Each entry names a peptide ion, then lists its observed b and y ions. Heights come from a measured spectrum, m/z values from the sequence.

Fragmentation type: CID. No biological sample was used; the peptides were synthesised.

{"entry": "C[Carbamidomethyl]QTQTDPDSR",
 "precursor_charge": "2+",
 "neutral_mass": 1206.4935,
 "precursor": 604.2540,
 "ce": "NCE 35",
 "mz": [175.119, 262.151, 289.096, 345.656, 377.178, 390.144, 460.209, 474.231, 518.203, 589.258, 619.250, 690.305, 734.277, 818.364, 919.412, 1033.389, 1047.470],
 "intensity": [13, 6, 7, 10, 3, 5, 3, 62, 31, 100, 20, 80, 18, 20, 18, 42, 1],
 "label": ["y1", "y2", "b2", "y6++", "y3", "b3", "y8++", "y4", "b4", "y5", "b5", "y6", "b6", "y7", "y8", "b9", "y9"]}

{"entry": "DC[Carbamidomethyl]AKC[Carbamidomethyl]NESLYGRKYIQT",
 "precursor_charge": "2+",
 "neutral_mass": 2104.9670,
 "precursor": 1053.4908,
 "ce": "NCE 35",
 "mz": [347.102, 361.208, 475.197, 483.176, 524.271, 571.322, 614.838, 621.250, 635.228, 652.366, 679.359, 736.381, 749.271, 791.859, 808.468, 816.396, 865.489, 873.390, 878.313, 880.443, 915.962, 929.932, 965.345, 993.962, 995.977, 1028.552],
 "intensity": [1, 1, 1, 1, 1, 1, 1, 1, 4, 4, 1, 2, 2, 5, 5, 5, 27, 19, 7, 11, 18, 54, 5, 68, 100, 14],
 "label": ["b3", "y3", "b4", "b8++", "y4", "y9++", "y10++", "b10++", "b5", "y5", "y11++", "y12++", "b6", "b13++", "y6", "y13++", "y7", "b14++", "b7", "y14++", "y15++", "b15++", "b8", "b16++", "y16++", "y8"]}

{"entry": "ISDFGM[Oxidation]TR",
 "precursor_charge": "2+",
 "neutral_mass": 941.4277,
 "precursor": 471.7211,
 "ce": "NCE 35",
 "mz": [175.119, 201.123, 240.615, 276.167, 314.150, 316.150, 371.663, 415.179, 423.202, 463.219, 480.223, 520.240, 627.292, 667.276, 742.319, 768.323, 829.351],
 "intensity": [2, 25, 1, 5, 1, 15, 8, 6, 3, 65, 37, 2, 33, 2, 100, 1, 39],
 "label": ["y1", "b2", "y4++", "y2", "y5++", "b3", "y6++", "y7++", "y3", "b4", "y4", "b5", "y5", "b6", "y6", "b7", "y7"]}

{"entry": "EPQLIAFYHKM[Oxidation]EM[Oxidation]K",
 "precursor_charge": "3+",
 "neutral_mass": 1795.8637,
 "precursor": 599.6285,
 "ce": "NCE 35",
 "mz": [227.103, 294.148, 349.664, 355.161, 418.194, 423.191, 468.245, 499.725, 570.226, 573.260, 581.329, 608.778, 652.366, 665.320, 698.321, 721.862, 752.369, 785.891, 799.435, 825.886, 834.418, 835.380, 998.443],
 "intensity": [1, 4, 1, 1, 3, 3, 1, 8, 1, 29, 5, 100, 1, 76, 1, 25, 1, 14, 1, 3, 1, 1, 1],
 "label": ["b2", "y2", "y5++", "b3", "y6++", "y3", "b4", "y7++", "y4", "y8++", "b5", "y9++", "b6", "y10++", "y5", "y11++", "b12++", "y12++", "b7", "b13++", "y13++", "y6", "y7"]}

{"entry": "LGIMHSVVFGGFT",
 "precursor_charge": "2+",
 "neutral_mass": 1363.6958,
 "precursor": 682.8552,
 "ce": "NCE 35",
 "mz": [267.134, 284.197, 320.168, 324.155, 381.177, 415.237, 419.236, 492.770, 521.281, 528.245, 541.260, 549.792, 552.296, 623.326, 626.313, 627.314, 639.328, 726.382, 738.397, 813.414, 837.465, 950.473, 984.534, 1041.555, 1081.514, 1098.576, 1194.598, 1245.645, 1251.619],
 "intensity": [8, 1, 2, 1, 22, 1, 1, 2, 3, 52, 2, 29, 10, 100, 7, 19, 5, 3, 22, 5, 97, 4, 63, 18, 3, 47, 1, 5, 1],
 "label": ["y2", "b3", "b6++", "y3", "y4", "b4", "b8++", "b9++", "b10++", "y5", "y10++", "b11++", "b5", "b12++", "y12++", "y6", "b6", "y7", "b7", "y8", "b8", "y9", "b9", "b10", "y10", "b11", "y11", "b12", "y12"]}

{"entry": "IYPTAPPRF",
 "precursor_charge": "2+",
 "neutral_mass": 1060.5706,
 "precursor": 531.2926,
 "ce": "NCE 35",
 "mz": [166.086, 277.155, 294.169, 322.187, 374.207, 393.219, 419.240, 448.753, 475.255, 516.293, 546.292, 587.330, 643.345, 688.378, 740.398, 785.430, 896.499],
 "intensity": [1, 5, 1, 1, 1, 100, 1, 3, 2, 9, 6, 2, 1, 1, 1, 11, 1],
 "label": ["y1", "b2", "y5++", "y2", "b3", "y7++", "y3", "b8++", "b4", "y4", "b5", "y5", "b6", "y6", "b7", "y7", "b8"]}

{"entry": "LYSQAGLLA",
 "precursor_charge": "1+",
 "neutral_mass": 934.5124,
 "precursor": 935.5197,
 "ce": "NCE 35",
 "mz": [277.155, 316.223, 364.187, 373.245, 444.282, 492.245, 563.282, 572.340, 620.304, 659.372, 733.388, 822.436, 846.472],
 "intensity": [1, 1, 1, 1, 2, 2, 6, 3, 5, 9, 52, 1, 100],
 "label": ["b2", "y3", "b3", "y4", "y5", "b4", "b5", "y6", "b6", "y7", "b7", "y8", "b8"]}

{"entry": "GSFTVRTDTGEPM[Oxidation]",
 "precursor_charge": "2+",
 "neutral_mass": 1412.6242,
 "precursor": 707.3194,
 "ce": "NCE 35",
 "mz": [263.106, 292.129, 375.201, 392.149, 393.177, 432.714, 449.170, 483.238, 492.245, 511.235, 550.218, 561.758, 576.270, 624.796, 635.293, 648.346, 665.245, 678.809, 749.394, 766.292, 864.421, 922.393, 965.469, 1021.462, 1022.490, 1122.510, 1151.533, 1248.585, 1269.578],
 "intensity": [44, 1, 1, 1, 1, 1, 2, 1, 1, 1, 4, 1, 1, 8, 2, 7, 2, 2, 2, 5, 7, 9, 12, 3, 6, 1, 100, 1, 1],
 "label": ["y2", "b3", "b7++", "y3", "b4", "b8++", "y4", "b9++", "b5", "y9++", "y5", "y10++", "b11++", "b12++", "y11++", "b6", "y6", "y12++", "b7", "y7", "b8", "y8", "b9", "y9", "b10", "y10", "b11", "b12", "y11"]}

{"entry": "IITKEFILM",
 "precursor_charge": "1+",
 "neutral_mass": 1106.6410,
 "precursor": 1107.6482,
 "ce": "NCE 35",
 "mz": [328.223, 456.318, 523.295, 585.361, 732.429, 780.432, 845.513, 881.480, 958.597, 994.564],
 "intensity": [1, 3, 1, 10, 46, 4, 87, 6, 100, 1],
 "label": ["b3", "b4", "y4", "b5", "b6", "y6", "b7", "y7", "b8", "y8"]}

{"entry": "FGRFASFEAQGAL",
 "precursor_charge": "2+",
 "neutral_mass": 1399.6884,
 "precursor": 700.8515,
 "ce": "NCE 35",
 "mz": [203.139, 205.097, 260.160, 361.198, 388.219, 407.206, 459.256, 471.727, 507.246, 508.267, 571.275, 579.304, 588.299, 598.807, 599.786, 635.304, 666.336, 735.367, 813.404, 822.399, 893.436, 942.447, 1013.484, 1040.505, 1141.542, 1196.606, 1198.564, 1253.627, 1269.601],
 "intensity": [1, 1, 4, 7, 12, 1, 12, 5, 14, 7, 44, 33, 14, 2, 76, 100, 16, 8, 41, 12, 3, 51, 40, 5, 37, 1, 6, 1, 2],
 "label": ["y2", "b2", "y3", "b3", "y4", "b7++", "y5", "b8++", "b9++", "b4", "b10++", "b5", "y6", "y11++", "b11++", "b12++", "b6", "y7", "b7", "y8", "y9", "b8", "b9", "y10", "b10", "y11", "b11", "y12", "b12"]}

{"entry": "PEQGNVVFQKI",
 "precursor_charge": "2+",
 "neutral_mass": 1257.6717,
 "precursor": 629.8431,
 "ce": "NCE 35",
 "mz": [227.103, 260.197, 355.161, 367.234, 388.255, 412.183, 424.255, 516.795, 526.226, 535.324, 564.296, 581.317, 625.294, 634.392, 724.362, 733.461, 847.504, 871.431, 904.525, 999.489, 1032.584, 1127.584, 1161.626],
 "intensity": [27, 41, 33, 1, 18, 7, 1, 17, 15, 100, 6, 5, 1, 8, 66, 13, 10, 22, 46, 57, 56, 6, 9],
 "label": ["b2", "y2", "b3", "y6++", "y3", "b4", "y7++", "y9++", "b5", "y4", "b10++", "y10++", "b6", "y5", "b7", "y6", "y7", "b8", "y8", "b9", "y9", "b10", "y10"]}

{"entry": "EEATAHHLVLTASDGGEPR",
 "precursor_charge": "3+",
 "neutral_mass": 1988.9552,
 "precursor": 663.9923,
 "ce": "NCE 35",
 "mz": [201.111, 229.622, 258.132, 259.092, 272.172, 315.646, 330.130, 359.162, 388.670, 401.214, 431.177, 445.204, 445.212, 458.236, 494.746, 501.746, 502.214, 515.257, 551.280, 551.288, 601.812, 607.822, 630.284, 637.330, 676.352, 680.846, 717.316, 738.360, 744.881, 766.871, 776.332, 788.353, 795.381, 830.924, 859.903, 866.442, 889.401, 889.416, 908.429, 988.485, 1002.485, 1101.553, 1101.569, 1202.616, 1214.638, 1273.654, 1351.696, 1475.713],
 "intensity": [1, 1, 1, 3, 33, 1, 1, 2, 1, 4, 5, 21, 21, 12, 52, 14, 14, 57, 71, 71, 48, 3, 49, 61, 1, 25, 100, 53, 3, 21, 3, 45, 9, 9, 60, 23, 55, 55, 2, 14, 31, 12, 12, 1, 1, 1, 1, 1],
 "label": ["y3++", "y4++", "y5++", "b2", "y2", "y6++", "b3", "y7++", "b7++", "y3", "b4", "y9++", "b8++", "y4", "b9++", "y10++", "b5", "y5", "y11++", "b10++", "b11++", "y12++", "y6", "b12++", "y13++", "b13++", "y7", "b14++", "y14++", "b15++", "b7", "y8", "b16++", "y16++", "b17++", "y17++", "y9", "b8", "b18++", "b9", "y10", "y11", "b10", "b11", "y12", "b12", "y13", "b14"]}

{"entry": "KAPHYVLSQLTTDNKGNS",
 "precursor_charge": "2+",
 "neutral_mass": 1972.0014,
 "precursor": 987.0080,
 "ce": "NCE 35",
 "mz": [405.209, 434.251, 475.233, 519.252, 539.262, 569.324, 597.314, 619.848, 634.279, 639.320, 670.372, 688.854, 696.383, 727.886, 735.327, 770.386, 784.907, 809.467, 836.374, 838.916, 848.954, 877.465, 887.442, 896.499, 922.961, 934.487, 949.458, 1024.557, 1077.517, 1137.641, 1164.549, 1238.689, 1277.633, 1339.737, 1376.702, 1454.764, 1539.765, 1568.807, 1676.824, 1696.902, 1773.877, 1844.914],
 "intensity": [6, 2, 1, 19, 1, 3, 7, 3, 11, 1, 1, 2, 14, 2, 14, 3, 7, 24, 24, 16, 27, 21, 71, 15, 30, 100, 19, 14, 6, 28, 24, 18, 26, 5, 12, 30, 12, 3, 3, 1, 2, 1],
 "label": ["y4", "b4", "y9++", "y5", "y10++", "b10++", "b5", "b11++", "y6", "y12++", "b12++", "y13++", "b6", "b13++", "y7", "y14++", "b14++", "b7", "y8", "y15++", "b15++", "b16++", "y16++", "b8", "y17++", "b17++", "y9", "b9", "y10", "b10", "y11", "b11", "y12", "b12", "y13", "b13", "y14", "b14", "y15", "b15", "y16", "y17"]}